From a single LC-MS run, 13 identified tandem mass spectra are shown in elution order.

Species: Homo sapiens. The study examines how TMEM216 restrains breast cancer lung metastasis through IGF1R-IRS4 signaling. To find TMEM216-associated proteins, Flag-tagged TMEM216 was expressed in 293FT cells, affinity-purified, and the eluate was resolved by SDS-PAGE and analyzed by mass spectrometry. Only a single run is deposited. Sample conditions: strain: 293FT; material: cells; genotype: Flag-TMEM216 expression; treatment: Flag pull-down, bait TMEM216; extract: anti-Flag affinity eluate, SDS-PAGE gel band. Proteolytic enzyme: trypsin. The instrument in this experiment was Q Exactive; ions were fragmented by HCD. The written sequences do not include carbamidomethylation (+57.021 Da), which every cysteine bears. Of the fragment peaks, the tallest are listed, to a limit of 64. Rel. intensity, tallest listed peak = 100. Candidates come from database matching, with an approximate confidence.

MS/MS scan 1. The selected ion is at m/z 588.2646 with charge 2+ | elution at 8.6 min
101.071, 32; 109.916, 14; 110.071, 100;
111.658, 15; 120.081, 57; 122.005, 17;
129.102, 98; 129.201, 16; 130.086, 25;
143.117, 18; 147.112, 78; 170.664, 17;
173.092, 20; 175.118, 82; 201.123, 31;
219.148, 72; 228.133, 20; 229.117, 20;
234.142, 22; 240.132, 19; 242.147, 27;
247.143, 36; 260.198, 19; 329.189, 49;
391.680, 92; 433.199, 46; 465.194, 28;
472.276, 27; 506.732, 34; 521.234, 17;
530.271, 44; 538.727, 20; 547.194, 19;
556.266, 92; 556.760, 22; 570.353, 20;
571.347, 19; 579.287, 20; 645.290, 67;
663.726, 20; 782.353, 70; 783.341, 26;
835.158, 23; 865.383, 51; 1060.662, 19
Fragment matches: {"immonium H": 110.071, "immonium F": 120.081, "y1": 175.118, "a2": 219.148, "b2": 247.143, "y3": 329.189, "y7(2+)": 391.680, "y8-64(2+)": 433.199, "y8(2+)": 465.194, "y9-64(2+)": 506.732, "y5": 530.271, "y9(2+)": 538.727, "internal FM[Oxidation]HD": 547.194, "precursor-64(2+)": 556.266, "y6": 645.290, "y7": 782.353, "b7-64": 783.341, "y8-64": 865.383}
Top candidate: VFM[Oxidation]HDNSPGR - near certain, 99%

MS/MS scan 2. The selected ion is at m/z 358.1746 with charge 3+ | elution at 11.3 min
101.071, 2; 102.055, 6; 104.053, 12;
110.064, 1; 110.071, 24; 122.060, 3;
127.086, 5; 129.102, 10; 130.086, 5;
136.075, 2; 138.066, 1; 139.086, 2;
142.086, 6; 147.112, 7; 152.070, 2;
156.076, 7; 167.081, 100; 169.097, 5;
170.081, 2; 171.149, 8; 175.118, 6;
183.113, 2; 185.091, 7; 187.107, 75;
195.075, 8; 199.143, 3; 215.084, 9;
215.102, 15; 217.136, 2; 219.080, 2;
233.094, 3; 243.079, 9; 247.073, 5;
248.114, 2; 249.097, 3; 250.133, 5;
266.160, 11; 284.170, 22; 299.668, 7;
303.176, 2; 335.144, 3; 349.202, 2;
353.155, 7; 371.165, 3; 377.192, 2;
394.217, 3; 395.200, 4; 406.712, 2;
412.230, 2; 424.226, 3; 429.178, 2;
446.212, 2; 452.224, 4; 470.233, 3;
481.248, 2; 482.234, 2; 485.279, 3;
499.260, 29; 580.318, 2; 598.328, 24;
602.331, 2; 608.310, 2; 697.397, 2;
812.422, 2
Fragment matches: {"immonium Q": 101.071, "a1": 102.055, "immonium M": 104.053, "immonium H": 110.071, "y1-18": 129.102, "y1-17": 130.086, "y1": 147.112, "a2": 233.094, "b2-18": 243.079, "y4(2+)": 250.133, "y2-18": 266.160, "y2": 284.170, "y5(2+)": 299.668, "internal SQH-18": 335.144, "y6(2+)": 349.202, "internal SQH": 353.155, "y3-18": 394.217, "y3-17": 395.200, "y7(2+)": 406.712, "y3": 412.230, "internal VSQH": 452.224, "y4-18": 481.248, "y4-17": 482.234, "y4": 499.260, "y5-18": 580.318, "y5": 598.328, "y6": 697.397, "y7": 812.422}
Top candidate: EMDVVSQHK - near certain, 99%

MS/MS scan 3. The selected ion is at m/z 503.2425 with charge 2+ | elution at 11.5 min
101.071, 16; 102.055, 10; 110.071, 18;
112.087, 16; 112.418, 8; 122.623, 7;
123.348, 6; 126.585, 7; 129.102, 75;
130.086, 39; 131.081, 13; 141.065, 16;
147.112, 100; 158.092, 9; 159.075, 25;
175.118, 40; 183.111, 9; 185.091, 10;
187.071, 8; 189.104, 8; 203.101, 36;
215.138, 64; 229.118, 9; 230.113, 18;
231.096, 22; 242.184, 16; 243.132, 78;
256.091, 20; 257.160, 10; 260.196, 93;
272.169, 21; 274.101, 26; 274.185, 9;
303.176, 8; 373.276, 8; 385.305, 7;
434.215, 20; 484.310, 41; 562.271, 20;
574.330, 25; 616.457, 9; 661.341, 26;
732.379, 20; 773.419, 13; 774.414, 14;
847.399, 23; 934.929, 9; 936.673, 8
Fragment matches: {"immonium Q": 101.071, "immonium R-17": 112.087, "a2": 131.081, "b2-18": 141.065, "y1-17": 158.092, "b2": 159.075, "y1": 175.118, "b3-18": 256.091, "b3": 274.101, "y2": 303.176, "y3": 434.215, "y4": 562.271, "y5": 661.341, "y6": 732.379, "y7": 847.399}
Top candidate: ASDAVQMQR - near certain, 99%

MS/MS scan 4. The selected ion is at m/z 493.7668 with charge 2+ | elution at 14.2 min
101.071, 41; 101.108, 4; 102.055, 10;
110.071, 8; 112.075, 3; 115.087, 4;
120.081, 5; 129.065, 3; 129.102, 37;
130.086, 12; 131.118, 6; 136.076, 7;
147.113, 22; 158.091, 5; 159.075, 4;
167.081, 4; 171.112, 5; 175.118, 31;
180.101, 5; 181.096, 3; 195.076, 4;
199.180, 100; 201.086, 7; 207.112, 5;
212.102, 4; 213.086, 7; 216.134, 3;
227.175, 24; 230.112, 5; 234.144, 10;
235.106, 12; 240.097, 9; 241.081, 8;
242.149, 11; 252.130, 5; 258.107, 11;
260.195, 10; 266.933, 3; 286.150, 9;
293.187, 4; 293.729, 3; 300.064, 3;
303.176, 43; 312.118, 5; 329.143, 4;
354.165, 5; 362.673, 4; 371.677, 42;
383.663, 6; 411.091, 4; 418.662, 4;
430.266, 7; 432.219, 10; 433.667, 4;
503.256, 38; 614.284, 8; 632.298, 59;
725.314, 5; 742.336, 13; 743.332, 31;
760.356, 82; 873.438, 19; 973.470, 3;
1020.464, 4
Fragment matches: {"immonium Q": 101.071, "immonium E": 102.055, "y1-17": 158.091, "y1": 175.118, "a2": 199.180, "internal EA": 201.086, "b2": 227.175, "internal QE-28": 230.112, "internal QE-18": 240.097, "internal LQ": 242.149, "y4(2+)": 252.130, "internal QE": 258.107, "y2-17": 286.150, "y2": 303.176, "internal QEA": 329.143, "y6-18(2+)": 371.677, "y3": 432.219, "y4": 503.256, "y5-18": 614.284, "y5": 632.298, "y6-17": 743.332, "y6": 760.356, "y7": 873.438}
Top candidate: LLQEAEQR - near certain, 99%

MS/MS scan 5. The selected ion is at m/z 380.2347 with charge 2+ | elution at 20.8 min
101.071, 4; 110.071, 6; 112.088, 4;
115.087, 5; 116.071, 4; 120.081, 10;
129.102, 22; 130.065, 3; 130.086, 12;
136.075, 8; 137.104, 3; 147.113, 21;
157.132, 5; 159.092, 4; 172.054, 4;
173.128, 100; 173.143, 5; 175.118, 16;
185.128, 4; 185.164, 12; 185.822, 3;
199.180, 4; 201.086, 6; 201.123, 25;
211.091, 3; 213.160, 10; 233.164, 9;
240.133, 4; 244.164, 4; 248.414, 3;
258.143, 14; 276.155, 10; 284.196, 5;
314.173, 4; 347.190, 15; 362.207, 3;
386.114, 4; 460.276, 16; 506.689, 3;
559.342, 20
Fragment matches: {"y1-18": 129.102, "y1-17": 130.086, "y1": 147.113, "internal LA-28": 157.132, "a2": 173.128, "internal LA": 185.128, "internal LV-28": 185.164, "internal AE": 201.086, "b2": 201.123, "internal LV": 213.160, "y2-18": 258.143, "y2": 276.155, "internal VLA": 284.196, "y3": 347.190, "y4": 460.276, "y5": 559.342}
Top candidate: SLVLAEK - near certain, 98%

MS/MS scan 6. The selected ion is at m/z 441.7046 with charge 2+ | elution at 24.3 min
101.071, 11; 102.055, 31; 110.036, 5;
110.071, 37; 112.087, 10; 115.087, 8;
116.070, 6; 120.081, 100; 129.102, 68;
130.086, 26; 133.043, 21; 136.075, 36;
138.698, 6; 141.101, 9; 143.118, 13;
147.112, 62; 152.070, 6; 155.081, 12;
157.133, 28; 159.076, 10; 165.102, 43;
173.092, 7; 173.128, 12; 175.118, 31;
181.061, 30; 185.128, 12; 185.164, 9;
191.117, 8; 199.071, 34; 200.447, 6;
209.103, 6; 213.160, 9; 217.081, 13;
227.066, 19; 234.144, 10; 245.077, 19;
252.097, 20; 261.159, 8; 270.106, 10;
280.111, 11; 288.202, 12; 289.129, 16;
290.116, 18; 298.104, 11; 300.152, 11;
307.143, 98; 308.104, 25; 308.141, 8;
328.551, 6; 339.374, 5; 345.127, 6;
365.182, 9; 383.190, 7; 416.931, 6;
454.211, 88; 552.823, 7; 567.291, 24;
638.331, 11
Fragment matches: {"a1": 102.055, "immonium F": 120.081, "y1-18": 129.102, "y1-17": 130.086, "immonium C(cam)": 133.043, "y1": 147.112, "internal AL-28": 157.133, "internal AL": 185.128, "a2": 217.081, "b2-18": 227.066, "b2": 245.077, "internal LF": 261.159, "internal FC-28": 280.111, "y2-17": 290.116, "b3-18": 298.104, "internal DAL": 300.152, "y2": 307.143, "internal FC": 308.104, "y3": 454.211, "y4": 567.291, "y5": 638.331}
Top candidate: EDALFCK - near certain, 98%

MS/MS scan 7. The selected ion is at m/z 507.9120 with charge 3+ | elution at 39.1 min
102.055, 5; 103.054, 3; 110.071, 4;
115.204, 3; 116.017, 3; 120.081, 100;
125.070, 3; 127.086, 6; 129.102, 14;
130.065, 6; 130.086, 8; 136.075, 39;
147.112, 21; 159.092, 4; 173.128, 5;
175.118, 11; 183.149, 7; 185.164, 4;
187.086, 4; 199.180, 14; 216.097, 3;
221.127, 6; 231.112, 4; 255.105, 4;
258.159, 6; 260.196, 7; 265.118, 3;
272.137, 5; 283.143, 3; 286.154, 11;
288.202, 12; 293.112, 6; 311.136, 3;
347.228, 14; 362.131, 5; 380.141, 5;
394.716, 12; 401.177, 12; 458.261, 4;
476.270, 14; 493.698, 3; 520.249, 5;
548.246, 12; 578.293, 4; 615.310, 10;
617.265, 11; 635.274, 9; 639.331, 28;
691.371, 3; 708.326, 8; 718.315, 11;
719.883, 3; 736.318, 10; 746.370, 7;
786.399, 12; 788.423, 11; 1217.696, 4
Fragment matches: {"immonium E": 102.055, "immonium F": 120.081, "y1-18": 129.102, "y1-17": 130.086, "immonium Y": 136.075, "y1": 147.112, "b2-17": 255.105, "y2": 260.196, "internal YE-28": 265.118, "b2": 272.137, "internal FY-28": 283.143, "internal YE": 293.112, "internal FY": 311.136, "y3": 347.228, "internal YES-18": 362.131, "internal YES": 380.141, "b3": 401.177, "y4-18": 458.261, "y4": 476.270, "a4": 520.249, "b4": 548.246, "b5-18": 617.265, "b5": 635.274, "y5": 639.331, "a6": 708.326, "b6-18": 718.315, "b6": 736.318, "y6": 786.399}
Top candidate: DREFSTFYESLK - near certain, 99%

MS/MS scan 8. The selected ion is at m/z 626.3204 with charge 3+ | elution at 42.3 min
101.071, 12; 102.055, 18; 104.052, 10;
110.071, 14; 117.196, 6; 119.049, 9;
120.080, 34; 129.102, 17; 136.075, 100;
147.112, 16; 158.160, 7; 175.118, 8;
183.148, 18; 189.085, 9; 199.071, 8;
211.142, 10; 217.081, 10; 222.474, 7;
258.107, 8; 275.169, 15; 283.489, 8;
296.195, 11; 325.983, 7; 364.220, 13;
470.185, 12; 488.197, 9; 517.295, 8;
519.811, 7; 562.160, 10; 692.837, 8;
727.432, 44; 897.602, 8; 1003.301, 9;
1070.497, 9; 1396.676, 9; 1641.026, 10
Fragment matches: {"immonium Q": 101.071, "a1": 102.055, "y1-18": 129.102, "immonium Y": 136.075, "y1": 147.112, "internal PI-28": 183.148, "internal SE-28": 189.085, "internal SE-18": 199.071, "internal PI": 211.142, "internal SE": 217.081, "internal QE": 258.107, "y2": 275.169, "y6(2+)": 364.220, "b4-18": 470.185, "b4": 488.197, "y4": 517.295, "y6": 727.432}
Top candidate: ETQELVSEAYPILEQK - very likely, 90%

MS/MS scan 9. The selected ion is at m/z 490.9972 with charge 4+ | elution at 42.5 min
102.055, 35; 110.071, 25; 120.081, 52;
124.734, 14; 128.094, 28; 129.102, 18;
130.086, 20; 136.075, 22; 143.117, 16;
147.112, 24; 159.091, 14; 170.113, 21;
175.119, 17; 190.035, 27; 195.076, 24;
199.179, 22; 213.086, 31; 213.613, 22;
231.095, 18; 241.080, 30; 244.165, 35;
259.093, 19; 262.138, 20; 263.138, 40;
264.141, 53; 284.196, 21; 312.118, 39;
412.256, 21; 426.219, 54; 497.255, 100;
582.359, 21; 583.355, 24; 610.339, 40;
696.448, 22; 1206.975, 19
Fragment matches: {"a1": 102.055, "immonium H": 110.071, "y1": 175.119, "y4(2+)": 213.613, "a2": 231.095, "b2-18": 241.080, "b2": 259.093, "b3-18": 312.118, "y4": 426.219, "y5": 497.255, "y6": 610.339}
Top candidate: EEAALCHQLGELLAGHGR - very likely, 90%

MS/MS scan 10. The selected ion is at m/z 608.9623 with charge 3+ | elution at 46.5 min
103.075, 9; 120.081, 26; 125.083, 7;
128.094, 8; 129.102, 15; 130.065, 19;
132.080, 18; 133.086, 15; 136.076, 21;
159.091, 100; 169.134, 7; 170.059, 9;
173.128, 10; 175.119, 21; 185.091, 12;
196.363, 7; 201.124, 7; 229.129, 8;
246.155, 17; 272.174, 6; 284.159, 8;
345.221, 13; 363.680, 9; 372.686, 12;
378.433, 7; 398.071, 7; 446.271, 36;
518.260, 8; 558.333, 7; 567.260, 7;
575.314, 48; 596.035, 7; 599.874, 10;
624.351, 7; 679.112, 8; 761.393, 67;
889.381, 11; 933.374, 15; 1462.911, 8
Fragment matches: {"immonium F": 120.081, "immonium W": 159.091, "internal SL-28": 173.128, "y1": 175.119, "b2": 185.091, "internal SL": 201.124, "y2-17": 229.129, "y2": 246.155, "b3": 284.159, "y3": 345.221, "y6-17(2+)": 372.686, "y4": 446.271, "b5": 518.260, "y5": 575.314, "y6": 761.393}
Top candidate: SPVFSSSDGSLWETVAR - near certain, 99%

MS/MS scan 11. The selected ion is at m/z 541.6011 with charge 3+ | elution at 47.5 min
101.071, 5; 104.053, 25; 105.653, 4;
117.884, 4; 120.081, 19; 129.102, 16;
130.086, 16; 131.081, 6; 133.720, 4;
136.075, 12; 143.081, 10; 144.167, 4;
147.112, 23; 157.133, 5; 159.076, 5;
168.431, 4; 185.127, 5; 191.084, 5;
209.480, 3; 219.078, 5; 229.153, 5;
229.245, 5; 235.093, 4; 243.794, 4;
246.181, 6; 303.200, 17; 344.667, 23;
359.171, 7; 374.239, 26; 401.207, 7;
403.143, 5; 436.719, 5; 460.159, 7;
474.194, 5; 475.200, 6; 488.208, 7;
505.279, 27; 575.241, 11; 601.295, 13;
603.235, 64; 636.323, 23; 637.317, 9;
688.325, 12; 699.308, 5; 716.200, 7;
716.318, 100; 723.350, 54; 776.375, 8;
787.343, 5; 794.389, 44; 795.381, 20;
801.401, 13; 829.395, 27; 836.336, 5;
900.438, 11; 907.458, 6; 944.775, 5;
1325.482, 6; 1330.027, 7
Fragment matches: {"immonium M": 104.053, "y1-18": 129.102, "y1-17": 130.086, "internal AS-28": 131.081, "y1": 147.112, "internal LA-28": 157.133, "internal AS": 159.076, "internal LA": 185.127, "internal SM-28": 191.084, "internal SM": 219.078, "y2-17": 229.153, "y2": 246.181, "y3": 303.200, "internal MAGV": 359.171, "y4": 374.239, "b4": 474.194, "internal SRDE": 488.208, "y5": 505.279, "a5": 575.241, "b5": 603.235, "y6": 636.323, "a6": 688.325, "b6": 716.318, "y7": 723.350, "y8-18": 776.375, "y8": 794.389, "b7": 829.395, "b8": 900.438}
Top candidate: DSRDELLASMMAGVK - near certain, 99%

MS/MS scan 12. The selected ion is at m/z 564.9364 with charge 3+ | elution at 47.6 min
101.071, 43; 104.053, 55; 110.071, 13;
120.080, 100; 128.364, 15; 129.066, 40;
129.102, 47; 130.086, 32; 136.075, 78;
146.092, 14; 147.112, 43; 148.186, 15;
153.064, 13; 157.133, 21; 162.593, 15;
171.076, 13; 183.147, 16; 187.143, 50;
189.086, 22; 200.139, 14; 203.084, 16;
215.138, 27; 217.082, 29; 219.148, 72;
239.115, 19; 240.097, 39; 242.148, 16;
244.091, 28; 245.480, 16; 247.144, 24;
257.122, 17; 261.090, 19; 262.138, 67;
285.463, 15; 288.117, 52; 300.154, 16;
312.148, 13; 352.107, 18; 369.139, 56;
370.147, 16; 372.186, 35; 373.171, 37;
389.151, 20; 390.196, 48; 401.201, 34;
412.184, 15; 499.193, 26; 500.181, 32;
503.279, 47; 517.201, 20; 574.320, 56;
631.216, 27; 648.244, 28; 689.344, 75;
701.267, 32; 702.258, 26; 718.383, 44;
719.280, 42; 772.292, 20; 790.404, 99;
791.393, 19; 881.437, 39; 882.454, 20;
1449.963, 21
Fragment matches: {"a1": 101.071, "immonium M": 104.053, "y1-18": 129.102, "y1-17": 130.086, "y1": 147.112, "internal LT-28": 187.143, "internal TD-28": 189.086, "internal MA": 203.084, "internal LT": 215.138, "internal TD": 217.082, "b2-18": 239.115, "b2-17": 240.097, "internal IQ": 242.148, "internal QD": 244.091, "b2": 257.122, "internal EM": 261.090, "y2": 262.138, "internal TDA": 288.117, "internal DAI": 300.154, "b3-17": 369.139, "y3-18": 372.186, "y3-17": 373.171, "y3": 390.196, "internal ALTD": 401.201, "b4-18": 499.193, "b4-17": 500.181, "y4": 503.279, "b4": 517.201, "y5": 574.320, "b5-17": 631.216, "b5": 648.244, "y6": 689.344, "b6-18": 701.267, "b6-17": 702.258, "b6": 719.280}
Top candidate: QQEMMAALTDAIQDK - near certain, 99%

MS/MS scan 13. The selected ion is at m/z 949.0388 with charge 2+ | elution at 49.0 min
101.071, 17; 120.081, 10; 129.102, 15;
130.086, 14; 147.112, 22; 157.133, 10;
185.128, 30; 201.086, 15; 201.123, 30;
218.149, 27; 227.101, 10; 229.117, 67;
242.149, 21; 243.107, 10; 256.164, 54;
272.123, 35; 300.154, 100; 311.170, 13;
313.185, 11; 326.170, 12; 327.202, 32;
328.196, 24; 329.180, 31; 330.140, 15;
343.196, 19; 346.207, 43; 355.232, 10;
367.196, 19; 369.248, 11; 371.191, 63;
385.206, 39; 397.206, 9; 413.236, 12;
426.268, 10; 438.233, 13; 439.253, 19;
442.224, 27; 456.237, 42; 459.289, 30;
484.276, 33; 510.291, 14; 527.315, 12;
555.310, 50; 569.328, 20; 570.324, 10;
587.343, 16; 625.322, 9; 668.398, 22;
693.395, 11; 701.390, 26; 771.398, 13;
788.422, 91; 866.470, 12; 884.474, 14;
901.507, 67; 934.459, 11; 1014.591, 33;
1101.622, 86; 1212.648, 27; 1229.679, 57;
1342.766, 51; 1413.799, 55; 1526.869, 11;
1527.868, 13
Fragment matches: {"immonium Q": 101.071, "y1-18": 129.102, "y1-17": 130.086, "y1": 147.112, "internal AL-28": 157.133, "internal AL": 185.128, "internal EA": 201.086, "a2": 201.123, "y2": 218.149, "b2": 229.117, "internal LQ": 242.149, "internal NQ": 243.107, "internal AAL": 256.164, "internal EAA": 272.123, "b3": 300.154, "internal ALQ": 313.185, "internal AALA": 327.202, "y3-18": 328.196, "y3-17": 329.180, "internal SNQ": 330.140, "a4": 343.196, "y3": 346.207, "internal ALAL": 369.248, "b4": 371.191, "internal EAAL": 385.206, "internal LALQ": 426.268, "y4": 459.289, "b5": 484.276, "a6": 527.315, "b6": 555.310, "y5-17": 570.324, "y5": 587.343, "b7": 668.398, "y6": 701.390, "y7-17": 771.398, "y7": 788.422, "y8-17": 884.474, "y8": 901.507, "y9": 1014.591, "y10": 1101.622, "y11-17": 1212.648, "y11": 1229.679, "y12": 1342.766, "y13": 1413.799}
Top candidate: VEAALALQSLISNQIQAK - near certain, 99%